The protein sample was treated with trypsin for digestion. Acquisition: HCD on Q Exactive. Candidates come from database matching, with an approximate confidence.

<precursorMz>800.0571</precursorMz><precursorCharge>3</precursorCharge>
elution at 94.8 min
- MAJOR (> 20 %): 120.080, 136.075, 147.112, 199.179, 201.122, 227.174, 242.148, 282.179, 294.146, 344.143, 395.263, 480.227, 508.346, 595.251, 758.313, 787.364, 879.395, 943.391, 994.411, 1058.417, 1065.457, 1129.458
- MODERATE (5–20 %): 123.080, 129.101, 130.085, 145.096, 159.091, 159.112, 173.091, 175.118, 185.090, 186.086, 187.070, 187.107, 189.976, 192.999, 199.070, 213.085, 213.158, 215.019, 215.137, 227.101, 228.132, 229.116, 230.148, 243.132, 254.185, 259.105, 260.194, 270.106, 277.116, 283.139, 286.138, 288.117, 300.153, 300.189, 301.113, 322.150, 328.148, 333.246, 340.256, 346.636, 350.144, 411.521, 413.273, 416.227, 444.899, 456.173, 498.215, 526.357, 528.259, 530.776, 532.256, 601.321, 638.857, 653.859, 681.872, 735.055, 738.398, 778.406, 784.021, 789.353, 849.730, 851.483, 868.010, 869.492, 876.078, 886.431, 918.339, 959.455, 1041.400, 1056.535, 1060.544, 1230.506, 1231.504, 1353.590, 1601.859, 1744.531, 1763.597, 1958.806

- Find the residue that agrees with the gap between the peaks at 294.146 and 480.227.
  The gap is 186.081, which matches tryptophan (W), residue mass 186.079.

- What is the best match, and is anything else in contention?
  LLLSVLDDLGETADGQYDWM(ox)K
Assignment confidence: confident, 99%

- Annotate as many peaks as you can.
  129.101 y(1)-H2O, 130.085 y(1)-NH3, 136.075 imm Y, 145.096 internal-TA-CO, 147.112 y(1), 159.091 imm W, 159.112 internal-SV-CO, 173.091 internal-TA, 186.086 internal-GQ, 187.070 internal-GE, 187.107 internal-SV, 199.179 a(2), 201.122 internal-LS, 213.158 internal-VL, 227.174 b(2), 229.116 internal-LD, 230.148 y(2)-CH4SO, 270.106 internal-GET-H2O, 282.179 internal-LSV-H2O, 286.138 internal-DLG, 288.117 internal-GET, 294.146 y(2), 300.153 internal-LGE, 300.189 internal-LSV, 301.113 internal-DGQ, 340.256 b(3), 344.143 internal-LDD, 413.273 internal-LLSV, 416.227 y(3)-CH4SO, 480.227 y(3), 508.346 b(5)-H2O, 526.357 b(5), 595.251 y(4), 758.313 y(5), 851.483 b(8)-H2O, 869.492 b(8), 879.395 y(7)-CH4SO, 943.391 y(7), 1041.400 y(8)-NH3, 1058.417 y(8), 1065.457 y(9)-CH4SO, 1129.458 y(9), 1230.506 y(10), 1231.504 y(10) M+1

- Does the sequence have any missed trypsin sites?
  None were missed.

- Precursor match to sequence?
  The calculated m/z is 800.0543, so the error is +3.5 ppm.